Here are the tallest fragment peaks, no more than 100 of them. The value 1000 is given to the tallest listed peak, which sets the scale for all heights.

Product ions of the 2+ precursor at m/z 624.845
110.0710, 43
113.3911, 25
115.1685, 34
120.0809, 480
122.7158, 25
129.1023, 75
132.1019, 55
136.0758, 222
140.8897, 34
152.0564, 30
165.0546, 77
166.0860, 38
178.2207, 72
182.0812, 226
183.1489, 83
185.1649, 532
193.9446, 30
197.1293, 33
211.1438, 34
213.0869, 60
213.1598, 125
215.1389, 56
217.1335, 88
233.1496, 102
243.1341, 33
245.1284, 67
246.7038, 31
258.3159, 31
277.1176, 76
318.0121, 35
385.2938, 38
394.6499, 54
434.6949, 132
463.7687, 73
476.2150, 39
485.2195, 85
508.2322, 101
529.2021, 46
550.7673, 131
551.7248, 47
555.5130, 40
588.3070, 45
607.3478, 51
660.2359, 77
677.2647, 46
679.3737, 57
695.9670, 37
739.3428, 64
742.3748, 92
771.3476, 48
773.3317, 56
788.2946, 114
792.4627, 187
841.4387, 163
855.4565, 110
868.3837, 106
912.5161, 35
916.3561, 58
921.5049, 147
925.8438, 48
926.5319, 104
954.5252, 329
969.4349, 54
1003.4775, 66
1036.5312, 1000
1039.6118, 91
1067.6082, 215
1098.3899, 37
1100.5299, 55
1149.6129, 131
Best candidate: VIDEIRDLLY
Conf.: very high, 99%
Modified residues: none
Formula: C57H93N13O18
Intensity explained: 50%
Bonds covered: 8 of 9
Measured neutral mass: 1247.675 Da
Peak annotations:
ion	m/z
imm Y	136.0758
y1	182.0812
a2	185.1649
b2	213.1598
int EI-CO	215.1389
int EI	243.1341
y5	679.3737
y6	792.4627
b7	841.4387
y7	921.5049
a8	926.5319
b8	954.5252
y8	1036.5312
a9	1039.6118
b9	1067.6082
y9	1149.6129

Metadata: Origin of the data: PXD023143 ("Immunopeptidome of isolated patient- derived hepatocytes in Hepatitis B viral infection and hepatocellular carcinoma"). The sample was sourced from Homo sapiens. Recorded for this sample: extract: HLA-I bound peptides (immunoprecipitation). Digestion enzyme: none used. Instrument = Orbitrap Fusion Lumos; fragmentation = HCD.